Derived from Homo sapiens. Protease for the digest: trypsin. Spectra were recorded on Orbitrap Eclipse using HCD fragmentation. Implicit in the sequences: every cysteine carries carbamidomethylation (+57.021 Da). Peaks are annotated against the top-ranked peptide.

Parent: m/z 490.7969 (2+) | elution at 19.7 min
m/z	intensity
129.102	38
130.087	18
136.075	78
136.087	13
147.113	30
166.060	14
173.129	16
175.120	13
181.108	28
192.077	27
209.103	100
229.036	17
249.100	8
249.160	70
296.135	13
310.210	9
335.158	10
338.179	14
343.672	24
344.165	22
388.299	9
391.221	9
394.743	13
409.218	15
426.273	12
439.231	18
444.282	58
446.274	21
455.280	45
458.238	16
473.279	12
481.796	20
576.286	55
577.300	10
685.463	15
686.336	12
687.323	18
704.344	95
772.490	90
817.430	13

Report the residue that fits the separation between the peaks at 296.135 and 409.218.
Peak-to-peak difference 113.083; matches leucine or isoleucine (L/I), residue mass 113.084.

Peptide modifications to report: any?
None.

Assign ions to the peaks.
[(147.113, "y1"), (444.282, "y4"), (685.463, "y6"), (772.490, "y7"), (455.280, "y8^2+"), (209.103, "b2"), (296.135, "b3"), (409.218, "b4"), (129.102, "y1-H2O"), (130.087, "y1-NH3"), (426.273, "y4-H2O"), (446.274, "y8-H2O^2+"), (181.108, "a2"), (481.796, "precursor-H2O^2+"), (338.179, "int(HSL)")]

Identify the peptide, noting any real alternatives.
1. AHSLKPSIK (confidence 99%)